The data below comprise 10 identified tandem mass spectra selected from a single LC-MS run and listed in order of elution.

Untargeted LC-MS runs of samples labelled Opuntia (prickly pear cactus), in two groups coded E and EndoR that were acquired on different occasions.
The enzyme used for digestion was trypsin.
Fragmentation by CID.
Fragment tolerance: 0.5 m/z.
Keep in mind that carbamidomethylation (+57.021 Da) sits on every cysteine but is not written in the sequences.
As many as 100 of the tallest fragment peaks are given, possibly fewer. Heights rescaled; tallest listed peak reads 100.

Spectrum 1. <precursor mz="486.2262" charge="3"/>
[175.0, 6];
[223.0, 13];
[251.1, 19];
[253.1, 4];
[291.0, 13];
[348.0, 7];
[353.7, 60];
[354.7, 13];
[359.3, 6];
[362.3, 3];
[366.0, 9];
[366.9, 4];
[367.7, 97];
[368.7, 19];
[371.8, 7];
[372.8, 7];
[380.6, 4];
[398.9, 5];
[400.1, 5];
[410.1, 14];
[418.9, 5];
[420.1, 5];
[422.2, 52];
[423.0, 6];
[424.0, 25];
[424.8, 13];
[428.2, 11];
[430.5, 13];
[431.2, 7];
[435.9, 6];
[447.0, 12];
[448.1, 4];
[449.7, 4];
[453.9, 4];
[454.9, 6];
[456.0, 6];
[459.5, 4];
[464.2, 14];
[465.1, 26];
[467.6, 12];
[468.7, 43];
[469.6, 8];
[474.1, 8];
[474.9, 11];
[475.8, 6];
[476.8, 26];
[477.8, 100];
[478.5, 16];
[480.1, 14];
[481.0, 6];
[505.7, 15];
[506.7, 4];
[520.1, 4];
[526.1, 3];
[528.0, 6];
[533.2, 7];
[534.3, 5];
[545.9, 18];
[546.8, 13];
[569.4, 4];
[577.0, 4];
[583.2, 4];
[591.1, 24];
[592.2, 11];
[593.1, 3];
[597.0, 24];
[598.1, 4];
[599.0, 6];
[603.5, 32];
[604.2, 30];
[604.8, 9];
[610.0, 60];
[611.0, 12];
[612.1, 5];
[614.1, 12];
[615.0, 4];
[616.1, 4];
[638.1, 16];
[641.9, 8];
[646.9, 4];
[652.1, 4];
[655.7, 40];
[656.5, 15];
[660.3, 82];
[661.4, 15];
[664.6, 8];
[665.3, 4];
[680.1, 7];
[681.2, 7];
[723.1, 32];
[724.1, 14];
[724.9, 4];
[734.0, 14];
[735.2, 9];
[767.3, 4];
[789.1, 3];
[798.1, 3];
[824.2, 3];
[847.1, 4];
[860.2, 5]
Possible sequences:
  HLDCAHIYGNEK (prob. 99%)
Ion assignments:
223.0: a2
251.1: b2
366.0: b3
367.7: b6++
424.0: b7++
430.5: y7++
447.0: y4
448.1: y4 M+1
480.1: parent-H2O+++
505.7: b8++
526.1: b4
545.9: y9++
591.1: b10++
597.0: b5
598.1: b5 M+1
603.5: y10++
610.0: y5
611.0: y5 M+1
655.7: b11++
660.3: y11++
723.1: y6
724.1: y6 M+1
734.0: b6
847.1: b7
860.2: y7

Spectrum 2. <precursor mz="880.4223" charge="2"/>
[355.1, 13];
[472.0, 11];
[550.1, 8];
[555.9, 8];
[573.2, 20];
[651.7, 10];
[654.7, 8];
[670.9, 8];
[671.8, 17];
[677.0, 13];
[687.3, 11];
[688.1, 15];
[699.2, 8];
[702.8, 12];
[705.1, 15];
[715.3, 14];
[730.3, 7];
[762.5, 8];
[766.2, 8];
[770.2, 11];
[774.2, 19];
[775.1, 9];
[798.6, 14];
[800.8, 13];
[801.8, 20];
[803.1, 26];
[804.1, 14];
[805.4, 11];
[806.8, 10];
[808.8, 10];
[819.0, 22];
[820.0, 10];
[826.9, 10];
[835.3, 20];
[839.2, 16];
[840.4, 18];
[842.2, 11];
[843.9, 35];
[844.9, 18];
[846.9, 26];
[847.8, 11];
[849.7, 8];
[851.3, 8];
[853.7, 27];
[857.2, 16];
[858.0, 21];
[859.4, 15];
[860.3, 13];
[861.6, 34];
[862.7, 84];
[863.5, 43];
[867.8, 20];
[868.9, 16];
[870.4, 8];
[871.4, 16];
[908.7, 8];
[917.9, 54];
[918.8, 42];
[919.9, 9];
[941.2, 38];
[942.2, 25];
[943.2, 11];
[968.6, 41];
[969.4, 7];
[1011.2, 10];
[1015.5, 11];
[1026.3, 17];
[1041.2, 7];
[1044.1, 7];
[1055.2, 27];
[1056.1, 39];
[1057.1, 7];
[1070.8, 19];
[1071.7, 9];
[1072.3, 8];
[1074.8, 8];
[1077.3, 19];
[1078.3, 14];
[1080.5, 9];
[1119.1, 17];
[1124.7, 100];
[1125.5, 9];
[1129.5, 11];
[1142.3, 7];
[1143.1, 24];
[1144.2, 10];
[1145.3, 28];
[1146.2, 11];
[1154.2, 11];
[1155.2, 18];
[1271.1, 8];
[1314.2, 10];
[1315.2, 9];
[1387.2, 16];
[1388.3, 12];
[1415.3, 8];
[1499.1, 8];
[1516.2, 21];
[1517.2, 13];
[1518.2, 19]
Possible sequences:
  VNMTCVNPESGVVEPK (prob. 90%)
Ion assignments:
472.0: y4
677.0: a6
688.1: b6-NH3
699.2: y13-H2O++
705.1: b6
715.3: y7
819.0: b7
820.0: b7 M+1
871.4: parent-H2O++
941.2: y9
942.2: y9 M+1
1055.2: y10
1154.2: y11
1314.2: y12
1315.2: y12 M+1
1387.2: b13
1388.3: b13 M+1
1415.3: y13
1516.2: b14
1517.2: b14 M+1

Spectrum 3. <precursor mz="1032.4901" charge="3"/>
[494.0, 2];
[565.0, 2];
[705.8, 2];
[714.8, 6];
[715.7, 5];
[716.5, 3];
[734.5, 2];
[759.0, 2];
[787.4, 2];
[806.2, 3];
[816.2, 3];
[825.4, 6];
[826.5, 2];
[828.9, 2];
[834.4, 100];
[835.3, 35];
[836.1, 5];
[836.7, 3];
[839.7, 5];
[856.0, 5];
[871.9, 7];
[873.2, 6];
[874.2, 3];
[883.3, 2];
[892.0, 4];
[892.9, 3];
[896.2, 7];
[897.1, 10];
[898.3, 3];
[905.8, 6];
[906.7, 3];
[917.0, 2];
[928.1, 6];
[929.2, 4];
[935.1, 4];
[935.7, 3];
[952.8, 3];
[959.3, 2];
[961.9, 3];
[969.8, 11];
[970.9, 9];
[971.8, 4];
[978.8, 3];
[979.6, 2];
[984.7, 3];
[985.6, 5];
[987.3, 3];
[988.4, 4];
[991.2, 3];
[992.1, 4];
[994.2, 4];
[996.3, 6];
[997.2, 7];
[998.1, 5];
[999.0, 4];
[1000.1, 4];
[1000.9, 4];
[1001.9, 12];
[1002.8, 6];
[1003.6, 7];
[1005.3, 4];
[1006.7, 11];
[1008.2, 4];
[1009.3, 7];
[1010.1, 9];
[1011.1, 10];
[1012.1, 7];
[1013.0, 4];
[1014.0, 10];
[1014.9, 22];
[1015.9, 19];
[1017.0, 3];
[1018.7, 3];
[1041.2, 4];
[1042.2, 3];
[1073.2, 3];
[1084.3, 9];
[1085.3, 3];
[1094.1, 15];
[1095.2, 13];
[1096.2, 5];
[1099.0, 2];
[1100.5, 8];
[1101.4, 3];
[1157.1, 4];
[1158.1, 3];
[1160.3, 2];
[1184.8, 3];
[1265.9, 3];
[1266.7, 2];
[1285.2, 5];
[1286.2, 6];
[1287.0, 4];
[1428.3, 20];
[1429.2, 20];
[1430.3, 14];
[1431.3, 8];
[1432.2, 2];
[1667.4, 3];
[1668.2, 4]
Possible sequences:
  VSTVHSM[Oxidation]AVLGQSDPPSTGAFNPAYADTMK (prob. 90%)
Ion assignments:
494.0: y4
565.0: y5
834.4: y16++
896.2: y8
897.1: b18-NH3++ or b18-H2O++
928.1: b9
929.2: b9 M+1
969.8: b20++
1010.1: y9
1041.2: b10
1042.2: b10 M+1
1084.3: y21++
1157.1: y10
1285.2: y12
1428.3: b14
1429.2: b14 M+1
1667.4: y16
1668.2: y16 M+1

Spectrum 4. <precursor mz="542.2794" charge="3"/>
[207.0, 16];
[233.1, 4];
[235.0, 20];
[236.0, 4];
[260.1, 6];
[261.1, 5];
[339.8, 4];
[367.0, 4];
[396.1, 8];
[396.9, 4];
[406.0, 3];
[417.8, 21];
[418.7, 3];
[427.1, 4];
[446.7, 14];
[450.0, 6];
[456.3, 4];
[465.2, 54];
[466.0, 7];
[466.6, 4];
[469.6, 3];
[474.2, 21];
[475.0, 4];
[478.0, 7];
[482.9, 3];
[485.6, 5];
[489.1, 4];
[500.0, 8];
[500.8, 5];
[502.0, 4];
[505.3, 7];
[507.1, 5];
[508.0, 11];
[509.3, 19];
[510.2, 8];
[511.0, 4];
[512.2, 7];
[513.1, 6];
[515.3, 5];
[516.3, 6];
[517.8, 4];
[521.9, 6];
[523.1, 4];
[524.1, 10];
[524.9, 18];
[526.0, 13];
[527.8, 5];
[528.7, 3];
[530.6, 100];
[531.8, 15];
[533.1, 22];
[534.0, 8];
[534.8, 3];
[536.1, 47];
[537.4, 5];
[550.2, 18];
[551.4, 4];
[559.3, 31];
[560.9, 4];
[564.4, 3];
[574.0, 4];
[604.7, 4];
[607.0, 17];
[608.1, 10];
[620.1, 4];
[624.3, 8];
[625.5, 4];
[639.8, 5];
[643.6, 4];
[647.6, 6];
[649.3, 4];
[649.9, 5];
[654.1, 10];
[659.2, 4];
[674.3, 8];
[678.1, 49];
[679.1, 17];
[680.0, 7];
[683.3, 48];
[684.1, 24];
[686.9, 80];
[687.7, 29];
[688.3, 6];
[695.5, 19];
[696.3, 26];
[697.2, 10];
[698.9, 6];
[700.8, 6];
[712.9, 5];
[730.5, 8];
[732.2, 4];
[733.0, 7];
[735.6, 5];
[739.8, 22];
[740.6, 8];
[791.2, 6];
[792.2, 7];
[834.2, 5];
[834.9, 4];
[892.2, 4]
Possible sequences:
  AYGTDPQTLAEFALK (prob. 99%)
Ion assignments:
207.0: a2
235.0: b2
260.1: y2
417.8: b8++
446.7: y8++
465.2: b9-H2O++
474.2: b9++
508.0: b5
536.1: parent-H2O+++
550.2: y10-H2O++
559.3: y10++
607.0: y5
678.1: y6
679.1: y6 M+1
683.3: b13++
686.9: y13-H2O++
696.3: y13++
739.8: b14++
834.2: b8

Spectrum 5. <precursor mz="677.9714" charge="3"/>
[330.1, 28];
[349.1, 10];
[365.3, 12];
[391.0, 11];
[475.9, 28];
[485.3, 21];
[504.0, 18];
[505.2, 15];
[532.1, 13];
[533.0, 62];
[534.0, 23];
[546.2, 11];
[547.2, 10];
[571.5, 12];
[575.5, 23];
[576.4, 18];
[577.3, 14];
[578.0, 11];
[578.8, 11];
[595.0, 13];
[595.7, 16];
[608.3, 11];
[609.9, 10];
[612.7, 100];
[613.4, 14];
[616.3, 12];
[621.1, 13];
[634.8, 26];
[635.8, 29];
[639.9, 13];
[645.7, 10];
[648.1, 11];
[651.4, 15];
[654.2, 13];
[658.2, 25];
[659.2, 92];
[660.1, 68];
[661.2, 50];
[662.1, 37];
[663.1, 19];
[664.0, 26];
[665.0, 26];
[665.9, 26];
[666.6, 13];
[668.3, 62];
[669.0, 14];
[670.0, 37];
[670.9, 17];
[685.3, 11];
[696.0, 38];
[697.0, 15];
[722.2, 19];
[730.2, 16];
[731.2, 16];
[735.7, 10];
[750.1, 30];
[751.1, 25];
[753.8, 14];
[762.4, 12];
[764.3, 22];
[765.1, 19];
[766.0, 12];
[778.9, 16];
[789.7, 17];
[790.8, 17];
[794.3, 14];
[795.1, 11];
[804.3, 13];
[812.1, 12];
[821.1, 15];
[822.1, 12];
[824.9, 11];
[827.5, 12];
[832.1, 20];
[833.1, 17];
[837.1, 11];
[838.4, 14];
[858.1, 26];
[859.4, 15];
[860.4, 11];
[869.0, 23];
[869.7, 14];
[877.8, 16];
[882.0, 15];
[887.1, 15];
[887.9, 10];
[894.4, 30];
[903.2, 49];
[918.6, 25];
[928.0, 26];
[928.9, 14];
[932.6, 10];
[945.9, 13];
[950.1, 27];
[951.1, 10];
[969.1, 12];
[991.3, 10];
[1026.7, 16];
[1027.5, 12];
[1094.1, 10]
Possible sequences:
  NLYIMEDALSGEYGEDGR (prob. 99%)
Ion assignments:
391.0: b3
475.9: y4
504.0: b4
532.1: b9++
533.0: y5
534.0: y5 M+1
696.0: y6
697.0: y6 M+1
750.1: b13++
764.3: b6
821.1: y15++
882.0: y8
903.2: y16++
950.1: b8
951.1: b8 M+1
969.1: y9

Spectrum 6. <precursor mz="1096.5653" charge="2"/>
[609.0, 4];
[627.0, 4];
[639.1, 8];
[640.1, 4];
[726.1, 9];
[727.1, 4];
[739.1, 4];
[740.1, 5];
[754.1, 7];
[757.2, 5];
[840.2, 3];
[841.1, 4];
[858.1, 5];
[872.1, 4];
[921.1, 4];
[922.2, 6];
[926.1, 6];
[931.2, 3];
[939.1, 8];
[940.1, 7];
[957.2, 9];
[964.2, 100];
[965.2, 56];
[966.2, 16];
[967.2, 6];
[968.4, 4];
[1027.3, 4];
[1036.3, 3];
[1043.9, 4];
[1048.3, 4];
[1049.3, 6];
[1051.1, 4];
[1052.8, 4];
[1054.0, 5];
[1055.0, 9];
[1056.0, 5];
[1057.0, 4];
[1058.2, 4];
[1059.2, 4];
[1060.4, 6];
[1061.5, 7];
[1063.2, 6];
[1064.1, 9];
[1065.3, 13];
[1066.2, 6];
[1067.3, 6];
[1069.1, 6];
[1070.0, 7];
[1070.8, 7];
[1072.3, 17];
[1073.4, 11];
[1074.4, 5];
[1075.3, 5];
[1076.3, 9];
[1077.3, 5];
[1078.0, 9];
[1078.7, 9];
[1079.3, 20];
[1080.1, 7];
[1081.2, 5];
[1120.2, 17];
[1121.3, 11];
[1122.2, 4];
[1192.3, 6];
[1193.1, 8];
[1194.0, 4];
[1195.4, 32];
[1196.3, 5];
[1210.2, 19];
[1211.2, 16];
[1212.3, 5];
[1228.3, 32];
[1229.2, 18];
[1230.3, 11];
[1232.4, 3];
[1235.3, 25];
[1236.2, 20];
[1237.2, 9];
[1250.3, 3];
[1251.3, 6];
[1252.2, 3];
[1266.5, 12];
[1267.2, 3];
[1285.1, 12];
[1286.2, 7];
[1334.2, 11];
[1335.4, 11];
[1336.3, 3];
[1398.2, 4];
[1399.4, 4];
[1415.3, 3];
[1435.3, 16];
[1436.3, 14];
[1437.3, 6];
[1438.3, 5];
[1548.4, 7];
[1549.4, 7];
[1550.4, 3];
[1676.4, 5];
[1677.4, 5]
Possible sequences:
  SSGVNAGALTVDGVPIDSYLTR (prob. 99%)
Ion assignments:
627.0: b8-NH3
639.1: y5
640.1: y5 M+1
739.1: b9-H2O
740.1: b9-NH3
754.1: y6
757.2: b9
840.2: b10-H2O
841.1: b10-NH3
858.1: b10
939.1: b11-H2O
957.2: b11
964.2: y8
965.2: y8 M+1
1063.2: y9
1072.3: b12
1073.4: b12 M+1
1120.2: y10
1121.3: y10 M+1
1210.2: b14-H2O
1228.3: b14
1229.2: b14 M+1
1235.3: y11
1236.2: y11 M+1
1334.2: y12
1335.4: y12 M+1
1435.3: y13
1436.3: y13 M+1
1548.4: y14
1549.4: y14 M+1
1676.4: y16
1677.4: y16 M+1

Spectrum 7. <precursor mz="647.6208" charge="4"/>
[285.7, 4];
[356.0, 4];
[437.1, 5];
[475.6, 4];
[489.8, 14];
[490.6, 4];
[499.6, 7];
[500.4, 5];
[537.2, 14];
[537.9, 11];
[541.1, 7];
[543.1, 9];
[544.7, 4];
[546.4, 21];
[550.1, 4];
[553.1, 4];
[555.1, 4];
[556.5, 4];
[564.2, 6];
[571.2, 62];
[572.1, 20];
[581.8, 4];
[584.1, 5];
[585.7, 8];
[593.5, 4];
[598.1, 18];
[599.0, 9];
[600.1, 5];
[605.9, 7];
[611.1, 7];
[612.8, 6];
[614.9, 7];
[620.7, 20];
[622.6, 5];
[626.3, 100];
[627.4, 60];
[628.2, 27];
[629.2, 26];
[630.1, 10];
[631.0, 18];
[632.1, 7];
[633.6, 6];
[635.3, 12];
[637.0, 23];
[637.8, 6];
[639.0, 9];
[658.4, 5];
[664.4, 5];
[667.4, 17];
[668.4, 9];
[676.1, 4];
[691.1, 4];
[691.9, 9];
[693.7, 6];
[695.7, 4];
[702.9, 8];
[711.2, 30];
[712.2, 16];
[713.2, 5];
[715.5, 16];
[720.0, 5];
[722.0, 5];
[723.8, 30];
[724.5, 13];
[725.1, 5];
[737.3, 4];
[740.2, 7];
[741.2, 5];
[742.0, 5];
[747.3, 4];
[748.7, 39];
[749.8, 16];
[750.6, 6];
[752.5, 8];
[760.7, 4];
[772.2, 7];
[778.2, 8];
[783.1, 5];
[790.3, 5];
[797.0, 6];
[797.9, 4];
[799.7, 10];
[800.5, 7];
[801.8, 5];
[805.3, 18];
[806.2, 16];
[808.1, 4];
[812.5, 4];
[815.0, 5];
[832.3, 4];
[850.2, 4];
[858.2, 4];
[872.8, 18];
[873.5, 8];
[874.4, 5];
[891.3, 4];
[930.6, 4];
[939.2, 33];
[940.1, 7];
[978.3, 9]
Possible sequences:
  KLQDILPGIINQLGPDNLDNLRK (prob. 99%)
Ion assignments:
489.8: b9++
546.4: b10++
571.2: y10++
598.1: b5
599.0: b5 M+1
626.3: y17+++
667.4: b12++
691.9: y12++
711.2: b6
712.2: b6 M+1
723.8: b13++
748.7: y13++
805.3: y14++
939.2: y17++
978.3: b9

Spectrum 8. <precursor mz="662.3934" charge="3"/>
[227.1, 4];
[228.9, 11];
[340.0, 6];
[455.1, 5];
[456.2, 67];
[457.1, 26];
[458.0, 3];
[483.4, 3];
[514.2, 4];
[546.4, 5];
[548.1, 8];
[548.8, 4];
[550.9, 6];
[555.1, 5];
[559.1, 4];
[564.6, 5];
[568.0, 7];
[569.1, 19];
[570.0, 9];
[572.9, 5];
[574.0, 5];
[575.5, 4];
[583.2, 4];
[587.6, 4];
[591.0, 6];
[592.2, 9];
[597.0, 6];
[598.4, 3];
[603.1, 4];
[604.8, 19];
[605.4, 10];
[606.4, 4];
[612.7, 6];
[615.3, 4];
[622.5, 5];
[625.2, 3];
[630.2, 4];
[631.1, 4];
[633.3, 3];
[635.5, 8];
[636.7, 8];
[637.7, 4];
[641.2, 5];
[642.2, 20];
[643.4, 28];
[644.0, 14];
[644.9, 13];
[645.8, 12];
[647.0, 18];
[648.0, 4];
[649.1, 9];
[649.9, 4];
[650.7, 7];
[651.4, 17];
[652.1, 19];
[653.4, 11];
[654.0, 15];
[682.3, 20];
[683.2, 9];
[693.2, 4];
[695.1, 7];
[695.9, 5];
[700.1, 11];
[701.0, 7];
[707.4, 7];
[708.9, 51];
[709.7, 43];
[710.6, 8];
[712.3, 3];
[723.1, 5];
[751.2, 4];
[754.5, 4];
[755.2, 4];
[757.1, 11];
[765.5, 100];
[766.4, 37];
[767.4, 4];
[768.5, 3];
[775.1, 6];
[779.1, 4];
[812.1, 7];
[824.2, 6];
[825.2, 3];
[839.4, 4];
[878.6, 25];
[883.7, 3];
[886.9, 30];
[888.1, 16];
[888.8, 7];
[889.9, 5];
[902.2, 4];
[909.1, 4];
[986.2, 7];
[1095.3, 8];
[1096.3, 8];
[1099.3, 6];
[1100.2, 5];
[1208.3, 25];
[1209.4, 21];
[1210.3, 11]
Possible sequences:
  LVELLMHPSPSVLIPALR (prob. 99%)
Ion assignments:
455.1: b4
456.2: y4
457.1: y4 M+1
569.1: y5
570.0: y5 M+1
643.4: b12-H2O++
644.0: y12++
652.1: b12++
682.3: y6
683.2: y6 M+1
708.9: b13++
765.5: b14++
886.9: y16++

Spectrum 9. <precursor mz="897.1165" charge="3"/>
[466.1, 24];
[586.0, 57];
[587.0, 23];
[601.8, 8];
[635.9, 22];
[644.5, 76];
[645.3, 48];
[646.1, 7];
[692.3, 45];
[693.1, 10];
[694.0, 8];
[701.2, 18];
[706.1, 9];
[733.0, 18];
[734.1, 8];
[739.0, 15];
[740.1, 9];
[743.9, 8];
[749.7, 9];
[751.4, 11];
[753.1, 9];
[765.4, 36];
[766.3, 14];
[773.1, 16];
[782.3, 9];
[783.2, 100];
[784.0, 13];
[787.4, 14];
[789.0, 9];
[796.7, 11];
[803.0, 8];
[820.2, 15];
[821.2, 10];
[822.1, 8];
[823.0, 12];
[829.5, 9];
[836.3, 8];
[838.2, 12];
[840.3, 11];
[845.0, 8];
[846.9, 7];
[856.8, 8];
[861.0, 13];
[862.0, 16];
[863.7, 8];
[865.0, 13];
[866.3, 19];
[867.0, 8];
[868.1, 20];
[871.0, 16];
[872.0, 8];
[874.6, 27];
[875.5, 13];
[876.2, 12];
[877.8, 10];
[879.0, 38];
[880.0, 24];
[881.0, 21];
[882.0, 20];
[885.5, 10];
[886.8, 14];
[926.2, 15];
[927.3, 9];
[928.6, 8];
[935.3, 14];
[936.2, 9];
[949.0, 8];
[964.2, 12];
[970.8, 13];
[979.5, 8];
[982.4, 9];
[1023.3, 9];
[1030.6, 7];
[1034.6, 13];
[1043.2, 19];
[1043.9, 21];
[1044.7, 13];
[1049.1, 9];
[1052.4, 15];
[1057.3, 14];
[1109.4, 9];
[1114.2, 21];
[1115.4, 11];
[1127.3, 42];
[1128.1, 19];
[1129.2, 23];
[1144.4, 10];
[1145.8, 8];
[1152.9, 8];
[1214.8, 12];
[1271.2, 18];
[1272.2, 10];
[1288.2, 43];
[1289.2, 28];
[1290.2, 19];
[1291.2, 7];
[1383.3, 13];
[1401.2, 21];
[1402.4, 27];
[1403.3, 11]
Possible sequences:
  YPLLVDADGSLGSLPNQESFPDLGGK (prob. 90%)
Ion assignments:
586.0: y6 or b5
644.5: b13++
692.3: b14-H2O++ or y13-H2O++
733.0: y7
734.1: y7 M+1
749.7: b15++
773.1: y15++
803.0: y8-NH3
820.2: y8
821.2: y8 M+1
935.3: b18++
949.0: y9
1052.4: y21++ or b20++
1214.8: y24++ or b23++
1288.2: y12
1289.2: y12 M+1
1401.2: y13 or b14

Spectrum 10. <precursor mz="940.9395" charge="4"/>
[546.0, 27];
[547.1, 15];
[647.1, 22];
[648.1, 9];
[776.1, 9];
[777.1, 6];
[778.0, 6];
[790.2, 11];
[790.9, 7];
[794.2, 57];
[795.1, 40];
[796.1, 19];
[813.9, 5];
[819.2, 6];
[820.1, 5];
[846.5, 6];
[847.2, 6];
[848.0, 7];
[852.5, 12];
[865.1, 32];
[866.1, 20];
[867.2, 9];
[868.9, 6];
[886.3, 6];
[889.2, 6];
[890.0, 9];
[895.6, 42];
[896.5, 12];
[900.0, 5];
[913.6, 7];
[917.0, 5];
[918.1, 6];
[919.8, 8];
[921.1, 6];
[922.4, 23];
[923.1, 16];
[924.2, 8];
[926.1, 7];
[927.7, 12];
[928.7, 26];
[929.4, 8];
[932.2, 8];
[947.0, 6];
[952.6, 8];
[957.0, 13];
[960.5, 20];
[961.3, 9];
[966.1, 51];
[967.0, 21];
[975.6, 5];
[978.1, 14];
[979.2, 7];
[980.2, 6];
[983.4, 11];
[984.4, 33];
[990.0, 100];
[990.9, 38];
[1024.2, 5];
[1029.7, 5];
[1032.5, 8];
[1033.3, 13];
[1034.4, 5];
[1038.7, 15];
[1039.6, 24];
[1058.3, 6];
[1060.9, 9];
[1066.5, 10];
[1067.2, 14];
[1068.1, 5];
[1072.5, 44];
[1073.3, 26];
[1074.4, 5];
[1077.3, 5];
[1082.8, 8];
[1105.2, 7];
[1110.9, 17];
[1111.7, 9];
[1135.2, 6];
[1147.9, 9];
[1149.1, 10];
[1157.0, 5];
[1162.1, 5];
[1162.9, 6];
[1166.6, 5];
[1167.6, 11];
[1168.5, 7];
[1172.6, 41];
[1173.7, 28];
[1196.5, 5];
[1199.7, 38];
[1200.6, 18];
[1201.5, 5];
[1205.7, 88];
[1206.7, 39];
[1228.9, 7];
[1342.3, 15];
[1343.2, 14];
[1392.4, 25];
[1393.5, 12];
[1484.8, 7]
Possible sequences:
  LCHMTLSHDNTGPDPSWDVEYVEVIAFTDNAVK (prob. 99%)
Ion assignments:
546.0: y5
647.1: y6
648.1: y6 M+1
776.1: y7-H2O
777.1: y7-H2O M+1
790.2: b14++
794.2: y7
847.2: y8-H2O
852.5: b22+++
865.1: y8
866.1: y8 M+1
895.6: b23+++
966.1: b25+++ or b17-H2O++
990.0: b26+++
1072.5: b28+++
1110.9: b29+++
1149.1: y20++
1172.6: b31+++
1205.7: b32+++
1342.3: b23++
1392.4: b24++